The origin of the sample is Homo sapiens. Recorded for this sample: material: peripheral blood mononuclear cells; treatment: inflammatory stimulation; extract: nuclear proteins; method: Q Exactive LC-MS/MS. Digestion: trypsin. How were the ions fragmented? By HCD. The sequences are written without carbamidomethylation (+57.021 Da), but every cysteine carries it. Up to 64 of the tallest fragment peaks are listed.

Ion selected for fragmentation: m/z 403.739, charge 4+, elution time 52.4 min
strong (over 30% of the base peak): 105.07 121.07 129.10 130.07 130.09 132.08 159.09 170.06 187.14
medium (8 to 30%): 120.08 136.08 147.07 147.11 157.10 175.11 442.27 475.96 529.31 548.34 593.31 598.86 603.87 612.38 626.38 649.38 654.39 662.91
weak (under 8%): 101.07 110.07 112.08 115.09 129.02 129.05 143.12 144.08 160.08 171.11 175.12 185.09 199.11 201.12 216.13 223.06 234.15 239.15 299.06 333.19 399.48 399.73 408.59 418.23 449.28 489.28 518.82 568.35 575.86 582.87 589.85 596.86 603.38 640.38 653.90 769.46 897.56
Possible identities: {"WTTAVRPLRLPSSK": 0.99}
Calculated mass: 1610.9257 Da | Backbone bonds with an ion: 7 of 13 | Stretches of unproven order: A4-R6, P7-L10, P11-S12
Peaks accounted for:
mz,ion
147.11,y1
234.15,y2
418.23,y4
897.56,y8
449.28,y8^2
612.38,y11^2
408.59,y11^3
662.91,y12^2
442.27,y12^3
475.96,y13^3
489.28,b13^3
129.10,y1-H2O
130.09,y1-NH3
216.13,y2-H2O
518.82,y9-NH3^2
568.35,y10-NH3^2
603.38,y11-H2O^2
603.87,y11-NH3^2
653.90,y12-H2O^2
654.39,y12-NH3^2
399.48,p-NH3^4
159.09,imm. W
399.73,p-NH3^4 iso1